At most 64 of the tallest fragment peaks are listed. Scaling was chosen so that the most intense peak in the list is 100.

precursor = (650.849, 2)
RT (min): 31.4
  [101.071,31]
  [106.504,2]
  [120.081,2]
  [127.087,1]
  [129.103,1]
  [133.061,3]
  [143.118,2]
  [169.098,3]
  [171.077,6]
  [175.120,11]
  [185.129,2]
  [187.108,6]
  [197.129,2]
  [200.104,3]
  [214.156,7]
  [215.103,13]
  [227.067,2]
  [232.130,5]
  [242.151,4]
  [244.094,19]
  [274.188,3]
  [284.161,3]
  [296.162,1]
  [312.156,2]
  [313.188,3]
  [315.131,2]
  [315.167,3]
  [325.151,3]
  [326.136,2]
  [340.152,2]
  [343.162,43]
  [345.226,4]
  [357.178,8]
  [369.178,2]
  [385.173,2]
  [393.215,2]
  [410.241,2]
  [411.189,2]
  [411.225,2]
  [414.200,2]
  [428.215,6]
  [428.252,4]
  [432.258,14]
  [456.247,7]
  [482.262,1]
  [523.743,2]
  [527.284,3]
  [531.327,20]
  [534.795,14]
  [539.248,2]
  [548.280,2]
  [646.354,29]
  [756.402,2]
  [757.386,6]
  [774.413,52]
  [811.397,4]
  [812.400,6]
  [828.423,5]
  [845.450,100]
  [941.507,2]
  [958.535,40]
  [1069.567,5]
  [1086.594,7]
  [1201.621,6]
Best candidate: VDQLAQDVSAVR
Confidence in the match: 99%
Other contenders: none close
Modified residues: none; Chemical formula: C54H93N17O20; Monoisotopic mass: 1299.6783 Da; Bonds covered: 11 of 11; Precursor neutral mass: 1299.683 Da; Order not shown by the fragments: none
Labelled peaks: 175.120: y1 +R, 274.188: y2 +V, 345.226: y3 +A, 432.258: y4 +S, 531.327: y5 +V, 646.354: y6 +D, 774.413: y7 +Q, 845.450: y8 +A, 958.535: y9 +L, 1086.594: y10 +Q, 1201.621: y11 +D, 215.103: b2 +VD, 343.162: b3 +Q, 456.247: b4 +L, 527.284: b5 +A, 756.402: y7-H2O, 757.386: y7-NH3, 828.423: y8-NH3, 941.507: y9-NH3, 1069.567: y10-NH3, 534.795: y10-H2O²⁺, 325.151: b3-H2O, 326.136: b3-NH3, 187.108: a2, 315.167: a3, 428.252: a4, 185.129: internal LA, 200.104: internal AQ, 214.156: internal QL-CO, 242.151: internal QL, 244.094: internal DQ, 313.188: internal QLA, 315.131: internal AQD, 357.178: internal DQL, 414.200: internal AQDV, 428.215: internal DQLA, 101.071: imm(Q)

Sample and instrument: Proteins were digested with trypsin. Recorded with HCD fragmentation (instrument: Orbitrap Exploris 480).